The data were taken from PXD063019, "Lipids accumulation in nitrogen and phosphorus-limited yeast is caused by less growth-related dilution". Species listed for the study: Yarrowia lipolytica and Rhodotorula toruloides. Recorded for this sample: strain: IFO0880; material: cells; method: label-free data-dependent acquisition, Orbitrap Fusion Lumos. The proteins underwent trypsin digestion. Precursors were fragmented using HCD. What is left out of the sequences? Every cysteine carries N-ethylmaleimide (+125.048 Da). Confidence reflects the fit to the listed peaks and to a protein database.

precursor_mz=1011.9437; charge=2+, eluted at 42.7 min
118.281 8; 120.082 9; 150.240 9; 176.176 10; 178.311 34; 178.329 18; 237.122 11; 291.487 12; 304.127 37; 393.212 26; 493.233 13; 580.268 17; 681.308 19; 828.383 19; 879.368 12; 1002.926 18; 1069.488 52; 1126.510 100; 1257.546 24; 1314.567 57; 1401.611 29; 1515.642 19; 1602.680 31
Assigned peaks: {"y5": 493.233, "y6": 580.268, "y7": 681.308, "y8": 828.383, "y11": 1069.488, "y12": 1126.510, "y13": 1257.546, "y14": 1314.567, "y15": 1401.611, "y16": 1515.642, "y17": 1602.680, "b3-H2O": 304.127, "b9-H2O": 879.368, "a2": 237.122, "prec-H2O++": 1002.926, "immonium F": 120.082}
Interpretation: YTGVSNSGMGGPSFTSSSGSR
ID confidence: high, 99%
Molecular formula: C82H127N25O33S; Share of listed intensity explained: 80%; Backbone bonds with an ion: 11 of 20; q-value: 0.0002; Measured neutral mass: 2021.873 Da; Order not fixed by the main ion series: Y1-V4, G11-S13, S17-R21